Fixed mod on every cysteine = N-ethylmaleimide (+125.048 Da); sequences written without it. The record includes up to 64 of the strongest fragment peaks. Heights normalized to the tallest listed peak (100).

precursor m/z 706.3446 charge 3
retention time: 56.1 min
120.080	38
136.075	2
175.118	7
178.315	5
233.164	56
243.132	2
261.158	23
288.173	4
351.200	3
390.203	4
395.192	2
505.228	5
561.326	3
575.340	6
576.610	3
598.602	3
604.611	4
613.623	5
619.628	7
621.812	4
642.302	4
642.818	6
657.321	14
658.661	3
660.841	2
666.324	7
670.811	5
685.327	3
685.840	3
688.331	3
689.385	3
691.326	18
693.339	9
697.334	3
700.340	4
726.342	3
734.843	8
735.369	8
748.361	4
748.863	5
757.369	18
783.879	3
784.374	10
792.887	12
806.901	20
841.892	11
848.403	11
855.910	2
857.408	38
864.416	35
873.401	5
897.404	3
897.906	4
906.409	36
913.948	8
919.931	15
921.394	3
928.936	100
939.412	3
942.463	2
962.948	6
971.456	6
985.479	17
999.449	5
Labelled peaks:
120.080  imm. F
175.118  y1+
233.164  a2+
243.132  internal LE
261.158  b2+
288.173  y4++
390.203  b3+
505.228  b4+
575.340  y4+
576.610  y13+++
619.628  y14+++
642.818  y9++
657.321  y15+++
693.339  y10++
700.340  prec-H2O+++
748.361  y11-H2O++
748.863  y11-H2O++ M+1
757.369  y11++
806.901  y12++
855.910  y13-NH3++
864.416  y13++
919.931  y14-H2O++
928.936  y14++
962.948  b15-H2O++
985.479  y15++
Putative peptide: FLEDVQTH(+15.99)TQCVPFRR, probability 0.70

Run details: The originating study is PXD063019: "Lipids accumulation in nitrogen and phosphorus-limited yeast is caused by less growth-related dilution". Species in the dataset: Yarrowia lipolytica and Rhodotorula toruloides. Experimental condition: strain: IFO0880; material: cells; method: label-free data-dependent acquisition, Orbitrap Fusion Lumos. Proteins were proteolysed with trypsin. Fragmentation | HCD.